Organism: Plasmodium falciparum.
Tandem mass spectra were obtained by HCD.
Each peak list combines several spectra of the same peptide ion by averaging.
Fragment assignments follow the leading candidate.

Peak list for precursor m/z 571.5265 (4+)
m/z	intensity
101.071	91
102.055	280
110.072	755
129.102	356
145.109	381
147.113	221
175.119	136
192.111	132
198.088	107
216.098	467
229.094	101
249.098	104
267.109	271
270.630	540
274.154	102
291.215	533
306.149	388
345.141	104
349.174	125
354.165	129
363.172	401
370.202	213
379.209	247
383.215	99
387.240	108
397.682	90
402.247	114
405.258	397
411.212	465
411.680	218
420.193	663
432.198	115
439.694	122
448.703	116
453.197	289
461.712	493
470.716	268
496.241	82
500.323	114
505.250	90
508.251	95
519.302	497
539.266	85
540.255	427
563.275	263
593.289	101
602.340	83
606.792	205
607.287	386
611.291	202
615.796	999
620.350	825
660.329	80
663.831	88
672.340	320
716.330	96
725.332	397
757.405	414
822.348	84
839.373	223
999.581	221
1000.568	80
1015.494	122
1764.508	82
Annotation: 101.071 is imm. Q | 102.055 is imm. E | 110.072 is imm. H | 145.109 is whole tag | 198.088 is NT-H2O internal | 216.098 is NT internal | 229.094 is NN internal | 249.098 is HE-H2O internal | 267.109 is HE internal | 270.630 is b3++ | 274.154 is b1 | 291.215 is y1 | 306.149 is b4++ | 345.141 is SQE internal | 354.165 is b5-H2O++ | 363.172 is b5++ | 370.202 is y5-H2O++ | 379.209 is y5++ | 383.215 is a2 | 405.258 is y2 | 411.212 is b2 | 411.680 is b6-NH3++ | 420.193 is b6++ | 461.712 is b7-H2O++ | 470.716 is b7++ | 508.251 is y7++ | 519.302 is y3 | 540.255 is b3 | 563.275 is y8-H2O++ | 602.340 is y4-H2O | 606.792 is y9-H2O++ | 607.287 is y9-NH3++ | 611.291 is b4 | 615.796 is y9++ | 620.350 is y4 | 663.831 is y10-NH3++ | 672.340 is y10++ | 725.332 is b5 | 757.405 is y5 | 822.348 is b6-NH3 | 839.373 is b6 | 1015.494 is y7
Proposed sequence: [+144.1021]-EHEANNTLSQEEHTNNK[+144.1021] (prob. 99%)
PTMs: an iTRAQ 4-plex tag on the N-terminus and an iTRAQ 4-plex tag on K17